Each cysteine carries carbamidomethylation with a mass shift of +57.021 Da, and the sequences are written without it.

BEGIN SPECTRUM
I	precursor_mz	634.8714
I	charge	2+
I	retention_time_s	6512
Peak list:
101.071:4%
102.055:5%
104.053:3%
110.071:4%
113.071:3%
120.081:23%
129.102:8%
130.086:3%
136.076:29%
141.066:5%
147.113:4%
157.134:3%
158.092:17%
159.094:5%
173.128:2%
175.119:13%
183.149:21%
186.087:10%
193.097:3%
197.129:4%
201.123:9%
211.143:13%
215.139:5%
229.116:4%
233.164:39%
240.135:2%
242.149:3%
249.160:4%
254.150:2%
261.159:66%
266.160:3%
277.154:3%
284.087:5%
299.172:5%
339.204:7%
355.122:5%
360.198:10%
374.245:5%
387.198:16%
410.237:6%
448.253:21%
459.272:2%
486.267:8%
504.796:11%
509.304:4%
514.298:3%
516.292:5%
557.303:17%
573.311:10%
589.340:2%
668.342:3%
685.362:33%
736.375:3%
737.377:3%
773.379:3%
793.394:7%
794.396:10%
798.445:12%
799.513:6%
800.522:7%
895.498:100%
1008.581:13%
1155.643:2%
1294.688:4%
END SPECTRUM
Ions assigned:
y1 175.119
y3 387.198
y4 486.267
y5 557.303
y6 685.362
y7 798.445
y8 895.498
y8^2 448.253
y9 1008.581
y9^2 504.796
y10 1155.643
b2 261.159
b3 374.245
y1-NH3 158.092
a2 233.164
LP-CO internal 183.149
VP internal 197.129
LP internal 211.143
IQ internal 242.149
PIQ internal 339.204
PIQA internal 410.237
PIQAV internal 509.304
imm Q 101.071
imm F 120.081
y1-NH3 M+1 159.094
Peptide: LFLPIQAVPDR, probability 99%
Modifications: none
Monoisotopic mass: 1267.7289 Da
Matched intensity: 69%
Bonds covered: 9 of 10
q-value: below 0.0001
Stretches of unproven order: P9-D10
Another precursor seems to contribute: NAIDLGEFIHKPVGFVGYGGVGGAR/4 at m/z 633.33, with b2 186.087, b3 299.172, y4 360.198, y6 516.292, y7 573.311, y8 736.375, y9 793.394

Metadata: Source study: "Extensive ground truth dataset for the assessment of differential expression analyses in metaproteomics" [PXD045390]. The protease used was trypsin. The spectra come from Orbitrap Exploris 480, and fragmentation was by HCD.